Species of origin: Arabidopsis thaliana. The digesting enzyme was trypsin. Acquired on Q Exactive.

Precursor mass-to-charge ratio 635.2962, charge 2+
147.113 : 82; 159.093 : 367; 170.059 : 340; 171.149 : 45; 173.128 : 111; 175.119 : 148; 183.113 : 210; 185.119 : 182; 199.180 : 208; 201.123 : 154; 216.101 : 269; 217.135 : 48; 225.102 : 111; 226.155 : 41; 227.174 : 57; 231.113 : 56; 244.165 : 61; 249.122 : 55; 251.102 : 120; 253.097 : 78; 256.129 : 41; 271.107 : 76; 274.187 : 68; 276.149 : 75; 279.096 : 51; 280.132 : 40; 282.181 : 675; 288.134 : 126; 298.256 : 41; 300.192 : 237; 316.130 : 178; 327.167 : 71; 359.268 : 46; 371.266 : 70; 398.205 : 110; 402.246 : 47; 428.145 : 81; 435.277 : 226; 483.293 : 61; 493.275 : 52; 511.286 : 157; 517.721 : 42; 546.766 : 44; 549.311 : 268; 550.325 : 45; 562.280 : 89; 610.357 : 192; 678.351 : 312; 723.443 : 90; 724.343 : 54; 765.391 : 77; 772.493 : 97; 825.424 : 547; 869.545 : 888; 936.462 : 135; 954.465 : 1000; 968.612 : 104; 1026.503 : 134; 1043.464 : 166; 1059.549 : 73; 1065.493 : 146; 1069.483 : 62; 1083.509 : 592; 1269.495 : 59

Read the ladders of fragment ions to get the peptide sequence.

Charge 2+ and m/z 635.2962 put the neutral mass of the precursor at 1268.578 Da.

Beginning at water plus a proton (19.018), read the y ions from the C-terminus:
y1 175.119: +156.101 = R
y2 274.187: +99.068 = V
y3 402.246: +128.059 = Q
y4 549.311: +147.065 = F
y5 678.351: +129.040 = E
y6 825.424: +147.073 = F
y7 954.465: +129.041 = E
y8 1083.509: +129.044 = E
Between the last y ion and the whole peptide (MH+): 186.08 = W

The matched sequence, WEEFEFQVR, has a theoretical mass of 1268.583 Da.

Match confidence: 0.99
Assigned peaks:
159.093	immonium W
175.119	y1
274.187	y2
288.134	a2
316.130	b2
402.246	y3
549.311	y4
678.351	y5
825.424	y6
936.462	y7-H2O
954.465	y7
1065.493	y8-H2O
1083.509	y8
Probable second peptide in the scan: VTVVPSAAALVIK (2+, m/z 634.40): y1 147.113, b2 201.123, b3 300.192, y8 772.493, y9 869.545, y10 968.612